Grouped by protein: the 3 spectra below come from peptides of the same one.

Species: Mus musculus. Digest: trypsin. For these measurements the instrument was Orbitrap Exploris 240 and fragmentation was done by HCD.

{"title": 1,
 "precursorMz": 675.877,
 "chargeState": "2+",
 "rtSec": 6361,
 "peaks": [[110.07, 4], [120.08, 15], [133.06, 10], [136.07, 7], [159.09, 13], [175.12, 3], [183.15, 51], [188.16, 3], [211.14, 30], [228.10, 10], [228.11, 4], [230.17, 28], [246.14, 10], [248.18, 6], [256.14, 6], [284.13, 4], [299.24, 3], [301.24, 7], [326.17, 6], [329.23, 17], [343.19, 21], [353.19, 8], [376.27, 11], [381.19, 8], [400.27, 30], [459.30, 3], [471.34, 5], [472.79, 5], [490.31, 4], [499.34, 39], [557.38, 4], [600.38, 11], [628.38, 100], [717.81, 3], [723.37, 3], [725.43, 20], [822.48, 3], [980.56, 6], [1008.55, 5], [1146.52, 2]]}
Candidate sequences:
- (+229.16)-VAVEPPWPLN | 99%
Peak annotations: 628.38: b4 | 183.15: internal PL-CO | 499.34: b3 | 400.27: b2 | 211.14: internal PL | 230.17: whole tag | 343.19: y3 | 725.43: b5 | 329.23: b1 | 159.09: immonium W | 600.38: a4 | 246.14: y2 | 133.06: y1 | 381.19: internal PPW | 301.24: a1 | 980.56: a7 | 326.17: y3-NH3 | 256.14: internal PW-CO | 471.34: a3 | 1008.55: b7 | 284.13: internal PW | 822.48: b6 | 723.37: y6

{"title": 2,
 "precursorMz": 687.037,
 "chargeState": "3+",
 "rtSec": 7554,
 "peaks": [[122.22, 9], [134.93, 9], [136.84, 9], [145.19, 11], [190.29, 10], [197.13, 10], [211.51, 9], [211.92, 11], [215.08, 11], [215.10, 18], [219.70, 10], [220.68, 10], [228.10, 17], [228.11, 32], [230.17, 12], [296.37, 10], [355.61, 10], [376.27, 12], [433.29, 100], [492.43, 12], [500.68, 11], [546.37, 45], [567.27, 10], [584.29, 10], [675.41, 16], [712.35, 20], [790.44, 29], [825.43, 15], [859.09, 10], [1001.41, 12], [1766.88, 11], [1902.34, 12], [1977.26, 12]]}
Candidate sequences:
- VDLQQQIMTIVDELGK(+229.16) | 99%
Peak annotations: 433.29: y2 | 546.37: y3 | 790.44: y5 | 712.35: b6 | 215.10: b2 | 675.41: y4 | 825.43: b7 | 376.27: y1 | 230.17: whole tag | 584.29: b5 | 567.27: b5-NH3

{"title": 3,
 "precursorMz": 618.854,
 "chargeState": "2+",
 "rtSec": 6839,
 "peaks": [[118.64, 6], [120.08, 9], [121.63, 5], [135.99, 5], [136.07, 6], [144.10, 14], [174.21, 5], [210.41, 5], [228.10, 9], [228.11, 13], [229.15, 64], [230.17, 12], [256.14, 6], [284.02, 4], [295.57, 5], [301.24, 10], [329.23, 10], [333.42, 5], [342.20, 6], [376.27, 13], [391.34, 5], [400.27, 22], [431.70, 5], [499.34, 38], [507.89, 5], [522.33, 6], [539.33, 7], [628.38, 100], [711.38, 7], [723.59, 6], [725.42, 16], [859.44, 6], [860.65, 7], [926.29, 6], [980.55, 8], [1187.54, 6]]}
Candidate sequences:
- (+229.16)-VAVEPPWPL | 98%
Peak annotations: 628.38: b4 | 229.15: y2 | 499.34: b3 | 400.27: b2 | 725.42: b5 | 230.17: whole tag | 329.23: b1 | 301.24: a1

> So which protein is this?
Alpha-tubulin N-acetyltransferase 1 (Atat1, Q8K341).

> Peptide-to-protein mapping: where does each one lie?
VDLQQQIMTIVDELGK (37-52), VAVEPPWPL (245-253), VAVEPPWPLN (245-254).

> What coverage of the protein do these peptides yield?
That is 26 of 421 residues, so 6%.